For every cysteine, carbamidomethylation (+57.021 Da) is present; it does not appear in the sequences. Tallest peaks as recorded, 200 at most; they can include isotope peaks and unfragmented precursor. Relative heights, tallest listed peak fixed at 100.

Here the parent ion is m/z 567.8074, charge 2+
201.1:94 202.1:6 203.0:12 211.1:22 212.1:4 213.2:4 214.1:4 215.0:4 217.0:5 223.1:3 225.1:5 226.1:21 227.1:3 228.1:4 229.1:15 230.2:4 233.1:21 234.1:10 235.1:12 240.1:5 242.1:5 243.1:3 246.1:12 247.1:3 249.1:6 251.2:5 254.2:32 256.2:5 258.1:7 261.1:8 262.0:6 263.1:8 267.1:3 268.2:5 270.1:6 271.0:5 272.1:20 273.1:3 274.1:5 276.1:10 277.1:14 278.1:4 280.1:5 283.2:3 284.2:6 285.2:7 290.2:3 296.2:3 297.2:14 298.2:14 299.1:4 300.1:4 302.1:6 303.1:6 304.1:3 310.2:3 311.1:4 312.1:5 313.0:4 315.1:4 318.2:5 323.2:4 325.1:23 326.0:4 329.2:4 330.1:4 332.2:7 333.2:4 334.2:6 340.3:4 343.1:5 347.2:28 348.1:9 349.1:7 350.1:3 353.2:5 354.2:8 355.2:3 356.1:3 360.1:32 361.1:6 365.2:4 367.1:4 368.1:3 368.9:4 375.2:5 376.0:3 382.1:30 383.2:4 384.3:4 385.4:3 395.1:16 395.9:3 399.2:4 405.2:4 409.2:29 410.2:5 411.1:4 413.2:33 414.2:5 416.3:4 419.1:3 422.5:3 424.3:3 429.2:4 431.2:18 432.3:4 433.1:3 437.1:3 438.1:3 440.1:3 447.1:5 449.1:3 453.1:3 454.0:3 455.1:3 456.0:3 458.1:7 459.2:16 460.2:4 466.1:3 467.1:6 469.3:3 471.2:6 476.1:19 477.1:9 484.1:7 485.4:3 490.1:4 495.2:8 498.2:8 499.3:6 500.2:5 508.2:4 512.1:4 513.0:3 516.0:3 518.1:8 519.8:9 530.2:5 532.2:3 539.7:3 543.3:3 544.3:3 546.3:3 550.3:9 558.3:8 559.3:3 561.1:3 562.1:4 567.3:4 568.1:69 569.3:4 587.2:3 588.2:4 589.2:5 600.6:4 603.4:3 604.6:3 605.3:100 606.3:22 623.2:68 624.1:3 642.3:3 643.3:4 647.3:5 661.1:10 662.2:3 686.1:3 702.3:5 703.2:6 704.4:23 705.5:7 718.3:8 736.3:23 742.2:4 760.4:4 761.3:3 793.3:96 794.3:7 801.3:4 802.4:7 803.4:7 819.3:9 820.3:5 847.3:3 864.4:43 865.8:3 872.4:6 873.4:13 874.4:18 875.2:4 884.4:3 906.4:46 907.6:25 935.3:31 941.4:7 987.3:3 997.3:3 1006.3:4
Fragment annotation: a2 = 201.1, b2-H2O = 211.1, b2 = 229.1, y2 = 246.1, b3-H2O = 298.2, y3 = 409.2, y3 isotope = 410.2, b4-H2O = 413.2, b4-H2O isotope = 414.2, b4 = 431.2, b4 isotope = 432.3, y4 = 508.2, b5 = 530.2, y5 = 605.3, y5 isotope = 606.3, y6 = 704.4, y6 isotope = 705.5, y7 = 819.3, y7 isotope = 820.3, y8 = 906.4, y8 isotope = 907.6
Call: EVSDVPVYVK - 99%
PTMs: none
Precursor error: +3.0 ppm
Matched intensity: 26%
Bonds covered: 7 of 9
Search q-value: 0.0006
Protein: Dihydroorotate dehydrogenase B (NAD(+)), catalytic subunit (pyrD, P25996)
Protein's organism: Bacillus subtilis
Neutral mass: 1133.600 Da
Stretches of unproven order: E1-V2, V9-K10

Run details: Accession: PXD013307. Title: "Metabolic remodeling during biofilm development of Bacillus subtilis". Source species: Bacillus subtilis subsp. subtilis NCIB 3610 = ATCC 6051 = DSM 10. Peptides were produced with trypsin as the protease. Fragmentation = HCD. Expect fragment mass errors of up to 0.5 m/z.